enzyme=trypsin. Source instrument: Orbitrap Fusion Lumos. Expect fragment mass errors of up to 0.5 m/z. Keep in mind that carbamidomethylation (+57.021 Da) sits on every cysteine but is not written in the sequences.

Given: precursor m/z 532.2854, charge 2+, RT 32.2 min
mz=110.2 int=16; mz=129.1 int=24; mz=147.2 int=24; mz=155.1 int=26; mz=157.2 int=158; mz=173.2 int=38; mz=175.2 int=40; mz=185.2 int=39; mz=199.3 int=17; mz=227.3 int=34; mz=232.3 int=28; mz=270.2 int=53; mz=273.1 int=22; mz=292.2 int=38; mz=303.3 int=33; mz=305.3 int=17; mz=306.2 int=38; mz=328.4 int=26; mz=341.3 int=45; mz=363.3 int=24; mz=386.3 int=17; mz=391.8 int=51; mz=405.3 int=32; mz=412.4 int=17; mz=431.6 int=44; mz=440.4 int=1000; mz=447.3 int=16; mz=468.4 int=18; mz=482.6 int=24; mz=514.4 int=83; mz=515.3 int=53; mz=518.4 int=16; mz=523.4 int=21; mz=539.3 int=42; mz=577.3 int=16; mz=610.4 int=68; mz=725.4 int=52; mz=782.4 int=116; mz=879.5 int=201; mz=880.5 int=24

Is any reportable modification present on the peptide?
No, none.

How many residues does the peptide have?
Residue count: 10.

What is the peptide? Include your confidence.
AIPGDAVHQR, 0.99

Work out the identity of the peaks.
440.4 y3, 879.5 y8, 157.2 a2 or y1-H2O, 782.4 y7, 610.4 y5, 725.4 y6, 391.8 y7++, 539.3 y4, 175.2 y1, 185.2 b2, 303.3 y2, 363.3 y6++, 880.5 y8 isotope, 523.4 precursor-H2O++, 110.2 imm(H)

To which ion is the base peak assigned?
mz=440.4; ion=y3; description=the last 3 residues (HQR), charge 1+

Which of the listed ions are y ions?
y1, y2, y3, y4, y5, y6, y7 and y8.

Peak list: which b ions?
b2.